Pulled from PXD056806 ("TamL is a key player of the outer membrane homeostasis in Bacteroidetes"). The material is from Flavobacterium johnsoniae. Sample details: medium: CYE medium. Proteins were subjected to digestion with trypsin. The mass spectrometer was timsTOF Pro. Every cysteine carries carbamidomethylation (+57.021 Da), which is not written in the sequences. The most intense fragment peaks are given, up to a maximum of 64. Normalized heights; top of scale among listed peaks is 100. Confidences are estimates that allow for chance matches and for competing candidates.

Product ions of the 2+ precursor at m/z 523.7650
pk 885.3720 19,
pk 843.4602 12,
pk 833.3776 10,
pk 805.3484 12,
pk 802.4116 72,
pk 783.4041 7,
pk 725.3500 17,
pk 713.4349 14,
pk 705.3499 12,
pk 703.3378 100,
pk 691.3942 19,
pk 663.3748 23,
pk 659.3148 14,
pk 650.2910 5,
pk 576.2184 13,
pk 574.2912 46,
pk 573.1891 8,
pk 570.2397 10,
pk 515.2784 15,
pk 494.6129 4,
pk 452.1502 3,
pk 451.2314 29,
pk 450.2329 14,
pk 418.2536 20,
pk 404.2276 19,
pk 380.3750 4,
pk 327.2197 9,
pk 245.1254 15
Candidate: FPVEGNEVR
Conf.: 99%
Alternatives: -
Formula: C46H71N13O15
Monoisotopic mass: 1045.5193 Da
Mass error: -3.6 ppm
Matched intensity: 45%
Bond coverage: 4 of 8
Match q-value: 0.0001
Identified fragments:
| m/z | ion |
|---|---|
| 245.1254 | b2 |
| 450.2329 | y8²⁺ |
| 574.2912 | y5 |
| 703.3378 | y6 |
| 802.4116 | y7 |